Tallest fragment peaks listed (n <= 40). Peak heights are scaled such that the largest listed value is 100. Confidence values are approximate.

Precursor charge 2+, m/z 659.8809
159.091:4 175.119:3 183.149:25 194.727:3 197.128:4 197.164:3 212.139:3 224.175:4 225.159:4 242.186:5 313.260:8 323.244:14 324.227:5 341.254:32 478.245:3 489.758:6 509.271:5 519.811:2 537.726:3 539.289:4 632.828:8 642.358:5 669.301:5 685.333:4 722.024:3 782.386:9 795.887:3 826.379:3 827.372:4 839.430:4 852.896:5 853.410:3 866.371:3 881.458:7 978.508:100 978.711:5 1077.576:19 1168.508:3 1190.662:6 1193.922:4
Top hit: KLVPVLC[Carbamidomethyl]GSAFK
Confidence: 0.99
Not ruled out: none found
Formula: C61H103N15O15S; Theoretical neutral mass: 1317.7479 Da; Cleavages seen: 7 of 11; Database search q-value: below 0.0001; Protein match: Elongation factor G (fusA, O66428); Species: Aquifex aeolicus; Measured neutral mass: 1317.747 Da
Peak annotations: internal VP (197.13), b2-H2O (224.18), b2-NH3 (225.16), b2 (242.19), a3 (313.26), b3-H2O (323.24), b3-NH3 (324.23), b3 (341.25), y9++ (489.76), y5 (509.27), y10++ (539.29), y6 (669.30), y7 (782.39), y8 (881.46), y9 (978.51), y10 (1077.58), y11 (1190.66)

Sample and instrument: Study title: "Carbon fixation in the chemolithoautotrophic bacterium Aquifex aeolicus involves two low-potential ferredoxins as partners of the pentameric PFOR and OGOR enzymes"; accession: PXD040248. Organism(s): Aquifex aeolicus. The sample: strain: VF5; material: cells; medium: SME mineral medium with H2/CO2 and thiosulfate; time: late exponential phase; extract: soluble fraction. The proteins were cleaved with trypsin. Fragment spectra were generated by HCD and measured on Q Exactive.